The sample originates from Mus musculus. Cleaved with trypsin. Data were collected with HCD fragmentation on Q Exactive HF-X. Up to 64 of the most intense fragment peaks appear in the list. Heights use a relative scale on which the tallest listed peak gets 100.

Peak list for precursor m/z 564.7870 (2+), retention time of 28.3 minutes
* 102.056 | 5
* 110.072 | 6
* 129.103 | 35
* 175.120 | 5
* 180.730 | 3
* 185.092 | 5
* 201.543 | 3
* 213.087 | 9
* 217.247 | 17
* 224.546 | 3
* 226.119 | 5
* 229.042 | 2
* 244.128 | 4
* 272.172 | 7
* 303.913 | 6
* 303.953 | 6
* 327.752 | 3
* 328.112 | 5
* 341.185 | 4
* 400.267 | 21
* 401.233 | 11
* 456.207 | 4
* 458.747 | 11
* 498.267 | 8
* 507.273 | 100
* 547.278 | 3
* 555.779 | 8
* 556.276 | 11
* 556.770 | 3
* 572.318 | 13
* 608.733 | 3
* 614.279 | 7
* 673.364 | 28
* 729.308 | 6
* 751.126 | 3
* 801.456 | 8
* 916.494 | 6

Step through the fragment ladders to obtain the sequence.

The precursor's neutral mass is 1127.559 Da, given m/z 564.7870 and charge 2+.

The y series goes from the C-terminus, and its starting value is water plus a proton (19.018):
y1 175.120: +156.102 = R
y2 272.172: +97.052 = P
y3 400.267: +128.095 = K
y5 572.318: +172.051 = possibly D + G (order not shown)
y6 673.364: +101.046 = T
y7 801.456: +128.092 = K
y8 916.494: +115.038 = D
Whole peptide (MH+) minus the last y ion: 212.07 = possibly D + P (order not shown)

The b ions, taken from the N-terminus, build up from a proton (1.007):
b2 213.087: +212.080 = possibly D + P (order not shown)
b3 328.112: +115.025 = D
b4 456.207: +128.095 = K
b6 614.279: +158.072 = possibly A + S, or G + T (order not shown)
b7 729.308: +115.029 = D
Last b -> MH+ - H2O (whole peptide): 381.25 = a stretch that the mass alone does not identify

Given the precursor mass, the b ion at 614.279 and the y ion at 572.318 break bonds that are 57.02 apart: G

These steps get as far as <212.080>DKTGDKPR, leaving the gaps open.

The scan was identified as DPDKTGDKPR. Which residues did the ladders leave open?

212.080: DP, 212.080 by calculation
The whole peptide comes to 1127.557 Da, against 1127.559 measured.

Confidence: near certain
Explained peaks:
* 175.120 = y(1) +R
* 272.172 = y(2) +P
* 400.267 = y(3) +K
* 572.318 = y(5) +GD
* 673.364 = y(6) +T
* 801.456 = y(7) +K
* 401.233 = y(7)++
* 916.494 = y(8) +D
* 458.747 = y(8)++
* 507.273 = y(9)++ +P
* 213.087 = b(2) +DP
* 328.112 = b(3) +D
* 456.207 = b(4) +K
* 614.279 = b(6) +TG
* 729.308 = b(7) +D
* 498.267 = y(4)-NH3
* 185.092 = a(2)
* 555.779 = prec-H2O++
* 556.276 = prec-NH3++
* 244.128 = int(DK)
* 341.185 = int(PDK)